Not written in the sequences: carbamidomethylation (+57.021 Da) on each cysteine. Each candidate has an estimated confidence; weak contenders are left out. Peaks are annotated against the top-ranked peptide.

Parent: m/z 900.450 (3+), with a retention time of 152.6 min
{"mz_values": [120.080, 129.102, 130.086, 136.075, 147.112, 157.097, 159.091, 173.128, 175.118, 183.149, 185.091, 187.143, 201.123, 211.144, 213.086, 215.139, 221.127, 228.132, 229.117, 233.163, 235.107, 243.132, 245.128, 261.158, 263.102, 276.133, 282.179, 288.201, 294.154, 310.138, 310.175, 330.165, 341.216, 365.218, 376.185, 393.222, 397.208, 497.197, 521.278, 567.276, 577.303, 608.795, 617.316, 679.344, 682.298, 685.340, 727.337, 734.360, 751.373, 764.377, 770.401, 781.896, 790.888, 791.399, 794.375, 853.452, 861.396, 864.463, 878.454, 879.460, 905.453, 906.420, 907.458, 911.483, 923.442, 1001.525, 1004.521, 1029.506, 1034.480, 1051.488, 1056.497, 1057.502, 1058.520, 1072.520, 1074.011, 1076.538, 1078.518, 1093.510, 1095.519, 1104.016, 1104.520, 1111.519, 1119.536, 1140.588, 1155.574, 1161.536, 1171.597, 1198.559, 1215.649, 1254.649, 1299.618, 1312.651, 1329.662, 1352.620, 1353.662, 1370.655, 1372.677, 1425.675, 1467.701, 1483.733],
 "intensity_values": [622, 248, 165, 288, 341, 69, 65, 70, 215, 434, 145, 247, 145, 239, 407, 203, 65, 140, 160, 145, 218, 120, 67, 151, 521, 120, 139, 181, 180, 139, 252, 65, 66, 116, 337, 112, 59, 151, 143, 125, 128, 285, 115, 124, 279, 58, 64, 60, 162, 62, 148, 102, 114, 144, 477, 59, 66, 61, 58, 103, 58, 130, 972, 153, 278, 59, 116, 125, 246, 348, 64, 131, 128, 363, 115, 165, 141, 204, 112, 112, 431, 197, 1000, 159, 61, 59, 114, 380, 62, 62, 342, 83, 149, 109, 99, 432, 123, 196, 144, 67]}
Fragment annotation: 147.112 -> y(1); 310.175 -> y(2); 567.276 -> y(4); 682.298 -> y(5); 923.442 -> y(7); 1051.488 -> y(8); 1198.559 -> y(9); 1299.618 -> y(10); 1370.655 -> y(11); 1483.733 -> y(12); 790.888 -> y(13)++; 157.097 -> b(1); 294.154 -> b(2); 393.222 -> b(3); 521.278 -> b(4); 679.344 -> b(6); 794.375 -> b(7); 907.458 -> b(8); 1004.521 -> b(9); 1119.536 -> b(10); 608.795 -> b(11)++; 1329.662 -> b(12); 751.373 -> b(14)++; 130.086 -> y(1)-NH3; 906.420 -> y(7)-NH3; 1034.480 -> y(8)-NH3; 1352.620 -> y(11)-H2O; 781.896 -> y(13)-H2O++; 1312.651 -> b(12)-NH3; 1058.520 -> b(19)-NH3++; 129.102 -> a(1); 879.460 -> a(8); 183.149 -> internal-LP-CO; 185.091 -> internal-PD-CO; 201.123 -> internal-DL-CO; 211.144 -> internal-LP; 213.086 -> internal-PD; 228.132 -> internal-VQ; 229.117 -> internal-DL; 276.133 -> internal-FQ; 282.179 -> internal-PIA; 310.138 -> internal-PDP; 330.165 -> internal-TDL; 397.208 -> internal-DPIA; 120.080 -> imm. F; 136.075 -> imm. Y
Peptide call: [+43.0058]-IHVQGTDLPDPIATFQQLDQEYK, good, 90%
Modifications: carbamylation on the N-terminus
Elemental formula: C120H183N31O40
Theoretical neutral mass: 2698.3239 Da
Bond coverage: 19 of 22
Protein: Probable ATP-dependent RNA helicase DDX52 (DDX52, Q9Y2R4)
Location: 149-171
Organism: Homo sapiens
Precursor neutral mass: 2698.328 Da

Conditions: Species sampled: Homo sapiens. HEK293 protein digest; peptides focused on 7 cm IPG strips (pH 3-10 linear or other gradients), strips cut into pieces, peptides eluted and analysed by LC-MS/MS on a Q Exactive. Sample conditions: run type: fraction series; strain: HEK293; material: cells; dose: 1 mg peptide; fraction: 01. Digested with trypsin. Fragmentation by HCD.